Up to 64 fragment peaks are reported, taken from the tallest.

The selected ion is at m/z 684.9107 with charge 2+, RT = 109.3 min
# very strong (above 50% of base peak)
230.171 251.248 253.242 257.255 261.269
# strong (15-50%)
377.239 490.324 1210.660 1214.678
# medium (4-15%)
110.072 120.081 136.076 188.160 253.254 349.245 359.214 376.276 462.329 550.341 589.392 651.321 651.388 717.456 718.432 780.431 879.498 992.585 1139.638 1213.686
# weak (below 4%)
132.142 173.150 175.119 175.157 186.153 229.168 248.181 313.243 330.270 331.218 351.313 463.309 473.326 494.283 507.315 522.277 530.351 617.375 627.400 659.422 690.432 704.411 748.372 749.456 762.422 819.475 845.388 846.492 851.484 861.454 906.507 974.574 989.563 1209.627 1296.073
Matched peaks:
376.276,y_1
463.309,y_2
550.341,y_3
651.388,y_4
780.431,y_5
879.498,y_6
992.585,y_7
377.239,b_1
490.324,b_2
589.392,b_3
718.432,b_4
819.475,b_5
906.507,b_6
762.422,y_5-18
974.574,y_7-18
349.245,a_1
462.329,a_2
120.081,F immonium
230.171,whole tag
Ranking:
1) (tmt)-FIVETSSK(tmt) (secure)
Mods: a TMT 6/10/11-plex tag on the N-terminus and a TMT 6/10/11-plex tag on K8
Elemental formula: C57[13C]8H107N11[15N]2O18
Precursor mass error: +0.2 ppm
Share of listed intensity explained: 30%
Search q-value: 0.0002
Protein match: DNA topoisomerase 2 (MGAL_10B066694, A0A8B6FY98)
Organism: Mytilus galloprovincialis
Measured neutral mass: 1367.807 Da

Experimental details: Sample source (organism): Mytilus galloprovincialis. Sample conditions: run type: fraction series; material: gills; mixed conditions: control, solvent control (acetone) and TDCPP 10 µg/L at 7 and 28 days; extract: high pH reversed-phase peptide fraction; fraction: fraction 6. Digestion of the proteins employed trypsin. What were the spectra measured on? LTQ Orbitrap Elite.